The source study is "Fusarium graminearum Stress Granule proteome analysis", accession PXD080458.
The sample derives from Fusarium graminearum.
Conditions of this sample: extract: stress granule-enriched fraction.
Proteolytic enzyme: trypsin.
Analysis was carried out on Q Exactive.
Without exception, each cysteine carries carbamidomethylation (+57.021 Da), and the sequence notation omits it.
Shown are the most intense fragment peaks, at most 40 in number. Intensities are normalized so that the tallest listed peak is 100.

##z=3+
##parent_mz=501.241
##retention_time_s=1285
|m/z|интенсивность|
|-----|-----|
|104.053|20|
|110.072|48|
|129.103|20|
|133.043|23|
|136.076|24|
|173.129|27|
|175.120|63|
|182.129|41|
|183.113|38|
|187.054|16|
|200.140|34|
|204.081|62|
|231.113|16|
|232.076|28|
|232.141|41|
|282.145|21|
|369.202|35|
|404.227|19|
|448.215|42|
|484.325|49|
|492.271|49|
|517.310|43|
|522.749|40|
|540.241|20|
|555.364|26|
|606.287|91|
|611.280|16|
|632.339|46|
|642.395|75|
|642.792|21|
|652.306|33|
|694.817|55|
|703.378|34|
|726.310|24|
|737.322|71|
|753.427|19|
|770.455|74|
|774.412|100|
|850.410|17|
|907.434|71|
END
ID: LSQEHGIMGTSEGR
How sure: 99%
Elemental formula: C60H100N20O23S
Calculated monoisotopic mass: 1500.6991 Da
Bonds covered: 9 of 13
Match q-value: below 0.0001
Annotated peaks: y(6) at 606.287, y(9) at 907.434, y(7) at 737.322, y(1) at 175.120, y(13)++ at 694.817, immonium H at 110.072, y(4) at 448.215, y(2) at 232.141, y(10)++ at 522.749, b(2)-H2O at 183.113, b(6) at 652.306, a(2) at 173.129, y(12)-NH3++ at 642.792, immonium M at 104.053, y(8) at 850.410